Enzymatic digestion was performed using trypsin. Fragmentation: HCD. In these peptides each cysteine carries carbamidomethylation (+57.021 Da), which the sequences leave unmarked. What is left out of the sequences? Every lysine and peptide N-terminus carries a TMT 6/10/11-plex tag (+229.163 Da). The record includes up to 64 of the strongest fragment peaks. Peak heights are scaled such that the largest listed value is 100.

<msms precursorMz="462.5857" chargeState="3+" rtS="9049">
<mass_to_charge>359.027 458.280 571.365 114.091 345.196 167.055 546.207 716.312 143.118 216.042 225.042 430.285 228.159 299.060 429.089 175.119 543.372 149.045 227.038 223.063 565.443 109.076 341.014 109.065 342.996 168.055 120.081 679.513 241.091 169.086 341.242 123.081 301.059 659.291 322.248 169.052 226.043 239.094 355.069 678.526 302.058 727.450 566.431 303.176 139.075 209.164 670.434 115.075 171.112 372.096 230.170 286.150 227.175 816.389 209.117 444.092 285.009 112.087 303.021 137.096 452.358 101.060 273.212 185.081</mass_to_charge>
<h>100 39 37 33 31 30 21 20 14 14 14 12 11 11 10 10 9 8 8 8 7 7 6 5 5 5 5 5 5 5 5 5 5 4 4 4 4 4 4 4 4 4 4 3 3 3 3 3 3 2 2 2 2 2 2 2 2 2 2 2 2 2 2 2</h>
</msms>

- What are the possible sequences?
  DLLVGIY(+79.97)QR [near certain, 99%]

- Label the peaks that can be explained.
  112.087  imm(R-NH3)
175.119  y1
216.042  imm(Y(ph))
230.170  tag ion
286.150  y2-NH3
303.176  y2
345.196  b1
430.285  a2
458.280  b2
543.372  a3
546.207  y3
571.365  b3
659.291  y4
670.434  b4
716.312  y5
727.450  b5